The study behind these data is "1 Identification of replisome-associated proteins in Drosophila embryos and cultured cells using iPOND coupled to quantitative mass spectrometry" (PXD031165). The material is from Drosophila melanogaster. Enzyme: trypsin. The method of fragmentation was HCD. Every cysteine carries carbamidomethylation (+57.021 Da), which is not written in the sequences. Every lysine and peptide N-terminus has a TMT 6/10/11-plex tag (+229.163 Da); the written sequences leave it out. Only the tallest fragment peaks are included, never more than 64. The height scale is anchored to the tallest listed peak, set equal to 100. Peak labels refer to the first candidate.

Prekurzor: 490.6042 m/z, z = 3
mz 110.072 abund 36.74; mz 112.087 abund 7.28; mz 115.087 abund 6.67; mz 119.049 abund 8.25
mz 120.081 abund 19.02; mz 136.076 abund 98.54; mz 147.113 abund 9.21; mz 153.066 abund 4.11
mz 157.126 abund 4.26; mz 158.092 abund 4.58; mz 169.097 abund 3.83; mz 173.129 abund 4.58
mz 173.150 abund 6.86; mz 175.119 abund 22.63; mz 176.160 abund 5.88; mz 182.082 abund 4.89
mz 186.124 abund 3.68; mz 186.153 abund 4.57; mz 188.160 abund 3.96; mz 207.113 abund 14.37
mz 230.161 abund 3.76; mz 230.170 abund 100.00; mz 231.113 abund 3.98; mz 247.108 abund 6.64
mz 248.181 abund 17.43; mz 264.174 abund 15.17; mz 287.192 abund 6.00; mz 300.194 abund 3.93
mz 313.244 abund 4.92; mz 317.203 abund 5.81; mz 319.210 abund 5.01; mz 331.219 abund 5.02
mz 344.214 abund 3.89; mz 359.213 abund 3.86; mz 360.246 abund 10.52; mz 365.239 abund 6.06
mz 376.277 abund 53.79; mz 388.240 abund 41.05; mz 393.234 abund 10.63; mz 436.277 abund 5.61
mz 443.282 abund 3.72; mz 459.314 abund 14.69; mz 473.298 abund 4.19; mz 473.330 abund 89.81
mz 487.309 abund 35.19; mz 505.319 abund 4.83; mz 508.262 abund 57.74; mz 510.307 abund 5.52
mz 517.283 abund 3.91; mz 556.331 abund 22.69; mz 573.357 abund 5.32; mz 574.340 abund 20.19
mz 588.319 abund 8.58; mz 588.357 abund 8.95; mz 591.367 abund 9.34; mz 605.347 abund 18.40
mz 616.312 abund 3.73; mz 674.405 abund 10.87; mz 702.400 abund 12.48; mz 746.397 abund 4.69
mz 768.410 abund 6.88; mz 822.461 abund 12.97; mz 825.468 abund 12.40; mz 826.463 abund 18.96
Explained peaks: 136.076 -> immonium Y | 230.170 -> whole tag | 287.192 -> b1+ | 360.246 -> a2+ | 376.277 -> y1+ | 388.240 -> b2+ | 459.314 -> a3+ | 473.298 -> y2-H2O+ | 487.309 -> b3+ | 556.331 -> b4-H2O+ | 574.340 -> b4+ | 588.319 -> y3-NH3+ | 605.347 -> y3+ | 674.405 -> a5+ | 702.400 -> b5+ | 768.410 -> y4+
Candidate: GTVSQYNDK [99%]
Calculated mass: 1468.7928 Da | Mass error: -1.3 ppm | Intensity explained: 47% | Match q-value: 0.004 | Protein: Nuclear pore membrane glycoprotein 210 (Gp210, A1Z6H7)